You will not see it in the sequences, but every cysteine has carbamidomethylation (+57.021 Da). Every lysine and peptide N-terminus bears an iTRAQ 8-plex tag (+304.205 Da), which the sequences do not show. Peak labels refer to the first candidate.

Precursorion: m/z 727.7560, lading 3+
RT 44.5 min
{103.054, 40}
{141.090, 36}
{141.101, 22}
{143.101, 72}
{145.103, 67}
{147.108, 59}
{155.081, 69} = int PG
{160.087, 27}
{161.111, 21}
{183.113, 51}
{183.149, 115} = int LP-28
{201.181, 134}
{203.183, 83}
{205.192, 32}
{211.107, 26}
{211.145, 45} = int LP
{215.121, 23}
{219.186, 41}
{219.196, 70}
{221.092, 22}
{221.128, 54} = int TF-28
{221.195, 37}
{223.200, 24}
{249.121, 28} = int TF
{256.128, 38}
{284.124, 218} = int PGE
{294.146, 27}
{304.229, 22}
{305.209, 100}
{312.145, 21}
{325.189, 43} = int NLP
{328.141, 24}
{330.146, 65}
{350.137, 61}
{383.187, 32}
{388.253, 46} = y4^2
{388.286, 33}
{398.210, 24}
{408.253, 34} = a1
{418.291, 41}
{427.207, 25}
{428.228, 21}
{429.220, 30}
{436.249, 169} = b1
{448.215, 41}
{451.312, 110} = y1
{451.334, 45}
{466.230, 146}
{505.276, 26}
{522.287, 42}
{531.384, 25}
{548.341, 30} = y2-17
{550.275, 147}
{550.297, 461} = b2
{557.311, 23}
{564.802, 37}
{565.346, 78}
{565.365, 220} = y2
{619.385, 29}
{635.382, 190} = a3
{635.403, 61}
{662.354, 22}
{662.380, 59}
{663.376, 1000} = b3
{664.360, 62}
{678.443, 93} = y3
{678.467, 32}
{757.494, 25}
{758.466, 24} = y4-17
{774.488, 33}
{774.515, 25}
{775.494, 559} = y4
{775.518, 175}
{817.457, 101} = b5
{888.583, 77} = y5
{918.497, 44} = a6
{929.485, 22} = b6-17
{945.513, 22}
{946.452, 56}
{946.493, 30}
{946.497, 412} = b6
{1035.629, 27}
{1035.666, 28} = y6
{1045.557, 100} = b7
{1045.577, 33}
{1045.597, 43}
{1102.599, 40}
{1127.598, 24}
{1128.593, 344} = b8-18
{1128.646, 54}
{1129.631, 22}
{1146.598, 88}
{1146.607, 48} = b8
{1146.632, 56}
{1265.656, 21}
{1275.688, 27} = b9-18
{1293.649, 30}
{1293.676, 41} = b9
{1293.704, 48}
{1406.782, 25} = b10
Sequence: MNLPGEVTFLPLNK - 0.99
Mods: only the fixed ones; Formula: C86[13C]14H165N23[15N]2O26S; Protein's organism: Mus musculus; Observed mass: 2180.246 Da; Order taken from the database: P4-G5

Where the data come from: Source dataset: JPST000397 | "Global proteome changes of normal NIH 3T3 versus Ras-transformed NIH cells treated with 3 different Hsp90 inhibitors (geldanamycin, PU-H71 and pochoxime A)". Origin (species): Mus musculus. Conditions of this sample: material: cultured fibroblast cells; time: 24 h treatment; medium: DMEM with 10% fetal bovine serum; mixed in run: normal NIH-3T3 and Ras-transformed NIH-3T3 cells treated with vehicle (DMSO), geldanamycin, PU-H71 or pochoxime A. Protease for the digest: trypsin. The mass spectrometer was TripleTOF 5600.